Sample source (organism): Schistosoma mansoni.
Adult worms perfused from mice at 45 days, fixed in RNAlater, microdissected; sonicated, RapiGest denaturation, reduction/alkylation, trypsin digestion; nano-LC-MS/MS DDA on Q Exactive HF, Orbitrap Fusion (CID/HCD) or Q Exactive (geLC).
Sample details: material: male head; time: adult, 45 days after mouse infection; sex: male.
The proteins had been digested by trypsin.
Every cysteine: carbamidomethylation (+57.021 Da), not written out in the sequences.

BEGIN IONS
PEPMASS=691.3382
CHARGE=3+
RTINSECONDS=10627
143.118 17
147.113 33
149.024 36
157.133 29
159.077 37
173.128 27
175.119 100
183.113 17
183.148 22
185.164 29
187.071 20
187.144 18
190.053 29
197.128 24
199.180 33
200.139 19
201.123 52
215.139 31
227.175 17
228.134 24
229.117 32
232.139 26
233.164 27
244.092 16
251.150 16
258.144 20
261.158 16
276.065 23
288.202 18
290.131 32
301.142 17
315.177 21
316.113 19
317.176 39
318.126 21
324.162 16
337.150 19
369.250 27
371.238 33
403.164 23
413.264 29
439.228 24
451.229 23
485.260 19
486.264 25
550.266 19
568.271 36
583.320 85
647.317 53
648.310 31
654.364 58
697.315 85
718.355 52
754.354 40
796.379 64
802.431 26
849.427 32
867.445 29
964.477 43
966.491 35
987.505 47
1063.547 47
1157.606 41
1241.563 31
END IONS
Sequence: (ac)-M(ox)NVLHTIVCDIAPDM(ox)LR
Confidence: 99%
Mods: acetylation on the N-terminus, oxidation on M1 and oxidation on M15 | Molecular formula: C87H146N24O28S3 | Monoisotopic mass: 2070.9901 Da | Precursor mass error: +1.3 ppm | Cleavages seen: 10 of 16 | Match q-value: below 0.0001 | Source protein: CDGSH iron-sulfur domain-containing protein 2 homologue (Q15ES6) | Position in protein: 1-17 | Protein's organism: Schistosoma mansoni | Measured neutral mass: 2070.993 Da | Residues whose order the peaks leave open: N2-V3, L4-T6, V8-D10, D14-M15
Peaks accounted for: y1 = 175.119, b1 = 190.053, y2 = 288.202, y5 2+ = 324.162, y3-CH4SO = 371.238, b3 = 403.164, y4-CH4SO = 486.264, y4 = 550.266, y5-CH4SO = 583.320, y5 = 647.317, y6 = 718.355, b6 = 754.354, b7-H2O = 849.427, b7 = 867.445, b10 = 1241.563